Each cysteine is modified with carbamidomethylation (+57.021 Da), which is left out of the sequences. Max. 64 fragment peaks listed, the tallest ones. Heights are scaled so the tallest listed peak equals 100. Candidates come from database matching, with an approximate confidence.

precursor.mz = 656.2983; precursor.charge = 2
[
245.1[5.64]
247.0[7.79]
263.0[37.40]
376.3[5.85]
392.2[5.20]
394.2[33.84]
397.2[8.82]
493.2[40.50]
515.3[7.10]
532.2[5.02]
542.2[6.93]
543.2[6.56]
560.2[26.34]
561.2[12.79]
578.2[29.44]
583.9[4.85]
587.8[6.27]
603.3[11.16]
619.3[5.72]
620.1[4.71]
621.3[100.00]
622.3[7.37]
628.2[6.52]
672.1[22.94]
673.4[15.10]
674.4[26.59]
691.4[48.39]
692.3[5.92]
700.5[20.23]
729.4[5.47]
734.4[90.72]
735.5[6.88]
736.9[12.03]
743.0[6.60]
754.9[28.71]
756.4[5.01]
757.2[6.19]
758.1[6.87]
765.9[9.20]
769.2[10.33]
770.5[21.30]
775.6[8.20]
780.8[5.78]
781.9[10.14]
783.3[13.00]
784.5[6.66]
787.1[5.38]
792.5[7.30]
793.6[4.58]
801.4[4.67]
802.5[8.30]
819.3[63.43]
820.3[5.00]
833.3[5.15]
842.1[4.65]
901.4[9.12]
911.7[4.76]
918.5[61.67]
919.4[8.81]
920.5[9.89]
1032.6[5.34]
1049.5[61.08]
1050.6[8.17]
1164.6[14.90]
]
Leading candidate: NGGYSVIQVMDE
ID confidence: 0.99
Modified residues: none | Molecular formula: C55H86N14O21S | Monoisotopic mass: 1310.5813 Da | Intensity explained: 68% | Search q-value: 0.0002 | Source protein: Fatty acid synthase subunit beta (fas1, Q9UUG0) | Location: 1543-1554 | Organism: Schizosaccharomyces pombe | Observed mass: 1310.582 Da
Peak identities:
[
245.1[5.64] y2-H2O
247.0[7.79] ?
263.0[37.40] y2
376.3[5.85] ?
392.2[5.20] b4
394.2[33.84] y3
397.2[8.82] ?
493.2[40.50] y4
515.3[7.10] ?
532.2[5.02] ?
542.2[6.93] ?
543.2[6.56] ?
560.2[26.34] b6-H2O
561.2[12.79] ?
578.2[29.44] b6
583.9[4.85] ?
587.8[6.27] ?
603.3[11.16] y5-H2O
619.3[5.72] ?
620.1[4.71] ?
621.3[100.00] y5
622.3[7.37] y5 isotope
628.2[6.52] ?
672.1[22.94] ?
673.4[15.10] ?
674.4[26.59] b7-NH3
691.4[48.39] b7
692.3[5.92] b7 isotope
700.5[20.23] ?
729.4[5.47] ?
734.4[90.72] y6
735.5[6.88] y6 isotope
736.9[12.03] ?
743.0[6.60] ?
754.9[28.71] ?
756.4[5.01] ?
757.2[6.19] ?
758.1[6.87] ?
765.9[9.20] ?
769.2[10.33] ?
770.5[21.30] ?
775.6[8.20] ?
780.8[5.78] ?
781.9[10.14] ?
783.3[13.00] ?
784.5[6.66] ?
787.1[5.38] ?
792.5[7.30] ?
793.6[4.58] ?
801.4[4.67] b8-H2O
802.5[8.30] ?
819.3[63.43] b8
820.3[5.00] b8 isotope
833.3[5.15] y7
842.1[4.65] ?
901.4[9.12] b9-NH3
911.7[4.76] ?
918.5[61.67] b9
919.4[8.81] b9 isotope
920.5[9.89] y8
1032.6[5.34] b10-NH3
1049.5[61.08] b10
1050.6[8.17] b10 isotope
1164.6[14.90] b11
]

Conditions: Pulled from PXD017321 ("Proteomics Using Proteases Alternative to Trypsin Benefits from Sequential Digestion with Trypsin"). Sampled organism(s): Schizosaccharomyces pombe OY26. Cells lysed in RIPA with protease inhibitors, short in-gel run on 4-12% Bis-Tris gel, reduction/alkylation, in-gel digestion (AspN or GluC, 16 h), C18 StageTip desalting; nanoLC C18 110 min gradient, Orbitrap Elite, top-20 CID in ion trap. The sample: strain: oy26; material: whole cell lysate; extract: in-gel digest with GluC. The peptides come from proteins digested with Glu-C. The instrument in this experiment was LTQ Orbitrap Elite; ions were fragmented by CID. Expect fragment mass errors of up to 0.5 m/z.